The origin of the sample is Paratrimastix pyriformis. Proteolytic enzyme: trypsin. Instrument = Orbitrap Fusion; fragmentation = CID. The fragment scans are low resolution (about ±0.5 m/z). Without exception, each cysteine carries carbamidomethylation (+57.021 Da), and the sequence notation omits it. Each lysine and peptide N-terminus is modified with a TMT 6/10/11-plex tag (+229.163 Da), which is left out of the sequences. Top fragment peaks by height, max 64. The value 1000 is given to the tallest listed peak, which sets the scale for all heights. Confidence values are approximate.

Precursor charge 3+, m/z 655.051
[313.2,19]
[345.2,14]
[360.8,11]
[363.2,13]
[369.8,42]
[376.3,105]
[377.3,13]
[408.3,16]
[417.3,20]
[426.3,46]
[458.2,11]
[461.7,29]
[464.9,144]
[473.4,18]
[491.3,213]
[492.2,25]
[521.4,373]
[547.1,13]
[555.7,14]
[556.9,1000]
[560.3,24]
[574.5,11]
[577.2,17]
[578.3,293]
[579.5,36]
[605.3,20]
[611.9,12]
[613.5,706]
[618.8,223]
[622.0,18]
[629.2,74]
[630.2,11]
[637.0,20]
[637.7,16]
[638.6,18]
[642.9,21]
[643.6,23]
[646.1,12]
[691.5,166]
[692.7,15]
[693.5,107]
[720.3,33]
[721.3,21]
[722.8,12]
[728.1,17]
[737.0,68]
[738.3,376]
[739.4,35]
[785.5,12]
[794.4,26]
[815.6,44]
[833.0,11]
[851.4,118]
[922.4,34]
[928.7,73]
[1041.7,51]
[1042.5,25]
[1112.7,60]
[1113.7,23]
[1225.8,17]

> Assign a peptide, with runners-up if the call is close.
EVFPLLLALCSDK
Estimated probability: 0.99

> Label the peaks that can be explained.
b8^2 = 556.9, b9^2 = 613.5, y4 = 738.3, b7^2 = 521.4, y3 = 578.3, y2 = 491.3, b6^2 = 464.9, y5 = 851.4, b10^2 = 693.5, y1 = 376.3, b11^2 = 737.0, b8 = 1112.7, b7 = 1041.7, y5^2 = 426.3, b5 = 815.6, y4^2 = 369.8, y3 13C = 579.5, y4 13C = 739.4, y6 = 922.4, y6^2 = 461.7, b7 13C = 1042.5, y2 13C = 492.2, y3-H2O = 560.3, b8 13C = 1113.7, b3 = 605.3, b9 = 1225.8, y1 13C = 377.3

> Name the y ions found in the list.
y1, y2, y3, y4, y5 and y6.

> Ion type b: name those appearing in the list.
b3, b5, b6, b7, b8, b9, b10 and b11.

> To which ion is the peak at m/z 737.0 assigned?
That's b11^2 at m/z 737.0, in other words the first 11 residues (EVFPLLLALCS), charge 2+.